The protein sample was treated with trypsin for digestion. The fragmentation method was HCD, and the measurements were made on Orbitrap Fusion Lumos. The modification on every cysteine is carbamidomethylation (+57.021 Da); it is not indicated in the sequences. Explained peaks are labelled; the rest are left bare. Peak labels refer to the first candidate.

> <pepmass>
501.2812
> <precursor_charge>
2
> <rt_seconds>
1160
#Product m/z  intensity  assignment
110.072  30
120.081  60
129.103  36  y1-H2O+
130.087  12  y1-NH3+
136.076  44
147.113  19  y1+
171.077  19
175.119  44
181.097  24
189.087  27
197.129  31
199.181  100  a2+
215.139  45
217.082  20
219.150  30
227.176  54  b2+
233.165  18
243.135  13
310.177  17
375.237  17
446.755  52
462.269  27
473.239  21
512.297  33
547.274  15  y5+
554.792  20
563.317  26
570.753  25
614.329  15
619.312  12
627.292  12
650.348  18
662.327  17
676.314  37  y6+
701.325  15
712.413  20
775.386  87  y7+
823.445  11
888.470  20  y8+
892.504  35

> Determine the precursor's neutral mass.
1000.548 Da, found by subtracting 1.00728 from the m/z and multiplying the difference by 2.

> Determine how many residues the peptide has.
9 residues long.

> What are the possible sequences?
- LLVEEEAAK (prob. 0.99)
Another precursor seems to contribute: ILILHADHEQNASTSTVR (4+, m/z 502.02): 175.119 is y1+; 375.237 is y3+; 462.269 is y4+; 563.317 is y5+; 650.348 is y6+